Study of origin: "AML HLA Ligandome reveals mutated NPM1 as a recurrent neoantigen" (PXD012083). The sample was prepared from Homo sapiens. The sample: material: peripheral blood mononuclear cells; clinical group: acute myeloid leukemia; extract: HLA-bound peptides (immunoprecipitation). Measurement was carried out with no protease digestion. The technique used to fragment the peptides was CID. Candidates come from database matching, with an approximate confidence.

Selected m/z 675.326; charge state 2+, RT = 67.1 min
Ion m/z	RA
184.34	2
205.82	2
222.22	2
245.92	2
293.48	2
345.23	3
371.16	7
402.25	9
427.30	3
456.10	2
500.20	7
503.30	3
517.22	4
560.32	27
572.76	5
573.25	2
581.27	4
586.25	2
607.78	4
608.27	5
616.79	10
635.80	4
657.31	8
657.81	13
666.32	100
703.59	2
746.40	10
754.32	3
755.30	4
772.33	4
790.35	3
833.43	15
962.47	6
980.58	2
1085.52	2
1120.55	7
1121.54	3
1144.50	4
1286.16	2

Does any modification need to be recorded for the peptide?
None to report.

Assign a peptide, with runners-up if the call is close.
QTSAESWGTGRAV (0.99)

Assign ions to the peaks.
y3: 345.23
b4-NH3: 371.16
y4: 402.25
b5-NH3: 500.20
y5: 503.30
b5: 517.22
y6: 560.32
b11-NH3^2+: 572.76
b11^2+: 581.27
b6-H2O: 586.25
b12-H2O^2+: 607.78
b12-NH3^2+: 608.27
b12^2+: 616.79
parent-H2O^2+: 666.32
y7: 746.40
b7-H2O: 772.33
b7: 790.35
y8: 833.43
y9: 962.47
y11: 1120.55
b11-NH3: 1144.50